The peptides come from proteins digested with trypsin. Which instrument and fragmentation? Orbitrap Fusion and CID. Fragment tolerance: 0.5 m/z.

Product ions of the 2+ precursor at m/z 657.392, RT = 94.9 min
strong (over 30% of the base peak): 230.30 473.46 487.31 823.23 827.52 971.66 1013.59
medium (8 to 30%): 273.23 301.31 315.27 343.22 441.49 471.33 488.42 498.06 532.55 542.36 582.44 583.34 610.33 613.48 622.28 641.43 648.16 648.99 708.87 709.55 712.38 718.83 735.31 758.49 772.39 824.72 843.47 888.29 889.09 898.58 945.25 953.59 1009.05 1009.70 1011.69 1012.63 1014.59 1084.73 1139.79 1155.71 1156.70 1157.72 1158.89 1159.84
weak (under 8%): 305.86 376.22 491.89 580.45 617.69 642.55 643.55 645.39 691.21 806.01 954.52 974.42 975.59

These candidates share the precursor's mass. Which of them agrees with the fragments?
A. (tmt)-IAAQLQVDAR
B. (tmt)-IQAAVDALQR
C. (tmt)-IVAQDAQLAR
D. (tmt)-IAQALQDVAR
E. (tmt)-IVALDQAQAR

Best fit: B

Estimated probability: 99%
Assignments: b6 (827.52); y4 (487.31); y9 (971.66); b4 (613.48); b1 (343.22); b2 (471.33); b9 (1139.79); y8 (843.47); b7 (898.58); y7 (772.39); b8 (1011.69); b5 (712.38); b3 (542.36); y9-H2O (953.59); a1 (315.27); y4 isotope (488.42)